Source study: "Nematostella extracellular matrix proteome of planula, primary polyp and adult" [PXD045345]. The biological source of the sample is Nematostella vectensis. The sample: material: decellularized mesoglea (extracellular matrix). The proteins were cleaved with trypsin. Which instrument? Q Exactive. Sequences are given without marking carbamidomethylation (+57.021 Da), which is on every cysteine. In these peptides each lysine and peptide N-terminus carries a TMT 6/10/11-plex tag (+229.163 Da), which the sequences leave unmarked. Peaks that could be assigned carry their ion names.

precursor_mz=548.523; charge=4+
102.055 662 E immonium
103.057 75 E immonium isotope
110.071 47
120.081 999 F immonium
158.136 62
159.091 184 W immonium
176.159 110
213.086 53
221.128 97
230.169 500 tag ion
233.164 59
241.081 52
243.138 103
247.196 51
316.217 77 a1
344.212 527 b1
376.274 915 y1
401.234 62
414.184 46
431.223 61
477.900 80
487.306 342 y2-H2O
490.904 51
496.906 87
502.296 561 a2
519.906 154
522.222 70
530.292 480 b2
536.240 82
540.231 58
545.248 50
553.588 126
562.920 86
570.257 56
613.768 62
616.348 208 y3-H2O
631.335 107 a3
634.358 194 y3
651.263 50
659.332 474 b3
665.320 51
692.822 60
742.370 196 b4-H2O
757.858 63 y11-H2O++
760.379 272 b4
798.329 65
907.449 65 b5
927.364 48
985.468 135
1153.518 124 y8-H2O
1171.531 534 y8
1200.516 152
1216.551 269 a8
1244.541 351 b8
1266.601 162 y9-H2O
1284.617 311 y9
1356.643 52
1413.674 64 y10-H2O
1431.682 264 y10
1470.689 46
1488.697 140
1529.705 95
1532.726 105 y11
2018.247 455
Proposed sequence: NWETFIGEIAEEEK + a potassium ion in place of a proton (+37.956 Da) (site open), good, 90%
Source protein: Biogenesis of lysosome-related organelles complex 1 subunit 5 (bloc1s5, A7SPE8) | Position in protein: 111-124